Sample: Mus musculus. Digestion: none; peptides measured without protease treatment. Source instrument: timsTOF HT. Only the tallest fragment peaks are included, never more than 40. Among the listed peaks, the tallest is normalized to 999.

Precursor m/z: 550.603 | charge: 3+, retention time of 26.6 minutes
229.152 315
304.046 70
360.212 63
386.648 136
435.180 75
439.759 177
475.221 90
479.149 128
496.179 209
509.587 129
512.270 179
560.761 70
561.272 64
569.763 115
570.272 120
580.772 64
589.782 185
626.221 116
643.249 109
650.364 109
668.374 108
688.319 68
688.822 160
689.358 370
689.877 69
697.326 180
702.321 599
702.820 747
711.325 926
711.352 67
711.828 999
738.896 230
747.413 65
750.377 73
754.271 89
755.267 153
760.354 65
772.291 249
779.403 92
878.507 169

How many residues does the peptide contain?
14 residues in total.

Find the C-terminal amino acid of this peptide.
The residue is leucine or isoleucine (L/I).

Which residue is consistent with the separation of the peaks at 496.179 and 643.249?
With a residue mass of 147.068, phenylalanine (F) matches the gap of 147.070.

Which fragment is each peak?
[(229.15, "y2"), (386.65, "b6^2"), (435.18, "b7^2"), (439.76, "y8^2"), (479.15, "b4-NH3"), (496.18, "b4"), (512.27, "y5"), (560.76, "b9-H2O^2"), (569.76, "b9^2"), (626.22, "b5-NH3"), (643.25, "b5"), (650.36, "y6-H2O"), (668.37, "y6"), (702.32, "b12-H2O^2"), (702.82, "b12-NH3^2"), (711.33, "b12^2"), (711.83, "b12^2 13C"), (754.27, "b6-H2O"), (755.27, "b6-NH3"), (772.29, "b6"), (878.51, "y8")]

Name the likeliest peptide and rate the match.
{"QDHDFEPLRPGEPI": "secure, 99%"}